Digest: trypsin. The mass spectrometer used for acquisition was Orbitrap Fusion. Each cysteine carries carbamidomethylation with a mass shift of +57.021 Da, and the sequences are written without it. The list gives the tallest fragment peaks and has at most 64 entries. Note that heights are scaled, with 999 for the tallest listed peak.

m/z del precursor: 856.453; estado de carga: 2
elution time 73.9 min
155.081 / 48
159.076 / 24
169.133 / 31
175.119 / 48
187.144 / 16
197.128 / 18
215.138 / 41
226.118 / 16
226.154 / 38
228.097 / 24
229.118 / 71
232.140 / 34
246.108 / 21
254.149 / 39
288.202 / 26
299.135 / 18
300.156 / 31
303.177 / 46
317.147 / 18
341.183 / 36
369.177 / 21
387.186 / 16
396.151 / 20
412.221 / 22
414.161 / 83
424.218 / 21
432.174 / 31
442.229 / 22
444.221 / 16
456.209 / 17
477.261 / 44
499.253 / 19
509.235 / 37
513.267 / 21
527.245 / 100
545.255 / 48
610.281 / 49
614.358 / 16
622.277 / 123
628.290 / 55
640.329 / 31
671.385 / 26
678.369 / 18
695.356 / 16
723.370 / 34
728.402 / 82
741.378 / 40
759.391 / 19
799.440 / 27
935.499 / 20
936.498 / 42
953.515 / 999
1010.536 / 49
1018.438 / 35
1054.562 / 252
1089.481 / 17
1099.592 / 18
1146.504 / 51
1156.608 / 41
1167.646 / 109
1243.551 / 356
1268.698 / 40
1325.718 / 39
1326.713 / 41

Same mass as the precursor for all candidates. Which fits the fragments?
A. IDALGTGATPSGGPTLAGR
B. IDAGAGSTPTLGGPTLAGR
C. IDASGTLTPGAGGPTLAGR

Choice C, IDASGTLTPGAGGPTLAGR. Match counts for b and y ions: 8 for A, 9 for B and 18 for C.

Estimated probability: 0.99
Annotation:
155.08 → int(PG)
159.08 → int(AS)
175.12 → y1+
187.14 → int(TL-CO)
197.13 → int(TL-H2O)
215.14 → int(TL)
226.12 → int(PGA)
228.10 → int(SGT-H2O)
229.12 → b2+
232.14 → y2+
246.11 → int(SGT)
300.16 → b3+
303.18 → y3+
317.15 → int(ASGT)
369.18 → b4-H2O+
387.19 → b4+
477.26 → y11++
527.25 → b6-H2O+
545.26 → b6+
614.36 → y6+
640.33 → b7-H2O+
671.39 → y7+
728.40 → y8+
741.38 → b8-H2O+
759.39 → b8+
799.44 → y9+
935.50 → y11-H2O+
936.50 → y11-NH3+
953.52 → y11+
1054.56 → y12+
1167.65 → y13+
1268.70 → y14+
1325.72 → y15+
1326.71 → y15+ isotope